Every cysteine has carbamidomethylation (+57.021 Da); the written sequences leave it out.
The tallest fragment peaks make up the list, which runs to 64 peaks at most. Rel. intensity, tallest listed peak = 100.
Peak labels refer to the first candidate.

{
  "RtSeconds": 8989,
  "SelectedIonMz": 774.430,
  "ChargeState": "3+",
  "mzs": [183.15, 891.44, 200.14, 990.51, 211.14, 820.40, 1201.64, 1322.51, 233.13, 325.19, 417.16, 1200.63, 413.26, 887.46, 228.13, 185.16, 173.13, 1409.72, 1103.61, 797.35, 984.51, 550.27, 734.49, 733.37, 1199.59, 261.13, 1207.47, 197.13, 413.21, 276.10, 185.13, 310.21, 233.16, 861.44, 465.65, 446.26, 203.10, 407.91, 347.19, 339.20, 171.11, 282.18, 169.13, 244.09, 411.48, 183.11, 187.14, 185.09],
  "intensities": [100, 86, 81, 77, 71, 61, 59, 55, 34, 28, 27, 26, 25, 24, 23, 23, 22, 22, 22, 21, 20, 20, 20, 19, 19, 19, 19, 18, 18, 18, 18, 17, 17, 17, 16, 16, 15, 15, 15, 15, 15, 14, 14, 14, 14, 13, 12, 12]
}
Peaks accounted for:
183.15,a2
211.14,b2
310.21,internal PIV
325.19,internal PVQ
347.19,y3
446.26,y4
733.37,y7
820.40,y8
891.44,y9
990.51,y10
1103.61,y11
1200.63,y12
1201.64,y12 iso1
Best candidate: LPEGKPVQVATPIVASSEAVAEK at M+1
Chance of being right: 85%
Alternatives: nothing close
Modifications: none | Chemical formula: C103H174N26O34 | Theoretical neutral mass: 2319.2686 Da | Cleavages seen: 9 of 22

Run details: The sample was taken from Homo sapiens. The sample: material: eutopic endometrial stromal cells; method: SILAC spike-in standard, Q Exactive LC-MS/MS. Digested with trypsin. Fragmentation = HCD.